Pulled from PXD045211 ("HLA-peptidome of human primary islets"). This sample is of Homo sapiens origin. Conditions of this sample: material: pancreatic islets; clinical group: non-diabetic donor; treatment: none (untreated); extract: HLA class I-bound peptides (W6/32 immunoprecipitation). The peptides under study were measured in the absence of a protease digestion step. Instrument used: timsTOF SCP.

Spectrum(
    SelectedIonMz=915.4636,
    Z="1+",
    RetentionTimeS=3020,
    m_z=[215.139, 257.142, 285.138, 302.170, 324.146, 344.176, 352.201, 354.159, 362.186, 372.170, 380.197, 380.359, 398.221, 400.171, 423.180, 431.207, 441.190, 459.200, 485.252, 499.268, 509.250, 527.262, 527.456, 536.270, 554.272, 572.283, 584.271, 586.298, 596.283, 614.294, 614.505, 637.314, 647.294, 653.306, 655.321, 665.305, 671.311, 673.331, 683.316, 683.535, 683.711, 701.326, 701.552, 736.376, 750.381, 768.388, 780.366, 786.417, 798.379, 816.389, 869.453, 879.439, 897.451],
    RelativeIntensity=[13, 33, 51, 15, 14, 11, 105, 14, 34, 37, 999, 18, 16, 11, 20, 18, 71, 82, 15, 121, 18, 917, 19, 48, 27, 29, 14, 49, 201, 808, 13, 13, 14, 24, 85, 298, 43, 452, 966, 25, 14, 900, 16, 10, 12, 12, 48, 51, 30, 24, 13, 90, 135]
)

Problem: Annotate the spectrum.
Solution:
215.139: y2
257.142: HF-28 internal
285.138: HF internal
302.170: y3
352.201: a3
354.159: HFS-18 internal
372.170: HFS internal
380.197: b3
398.221: IHF internal
459.200: HFSS internal
485.252: IHFS internal
499.268: a4
509.250: b4-18
527.262: b4
536.270: y5
586.298: a5
596.283: b5-18
614.294: b5
655.321: y6-18
673.331: y6
683.316: b6-18
701.326: b6
780.366: b7-18
786.417: y7
798.379: b7
897.451: precursor-18

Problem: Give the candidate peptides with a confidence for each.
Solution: (+42.01)-SIHFSSPV (high, 99%)

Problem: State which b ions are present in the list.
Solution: b3, b4, b5, b6 and b7.

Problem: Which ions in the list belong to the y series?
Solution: y2, y3, y5, y6 and y7.

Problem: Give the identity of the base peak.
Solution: You are looking at b3 at m/z 380.197, which corresponds to the first 3 residues (SIH), charge 1+.

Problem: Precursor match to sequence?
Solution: Calculation gives m/z 915.4571, hence an error of +7.1 ppm.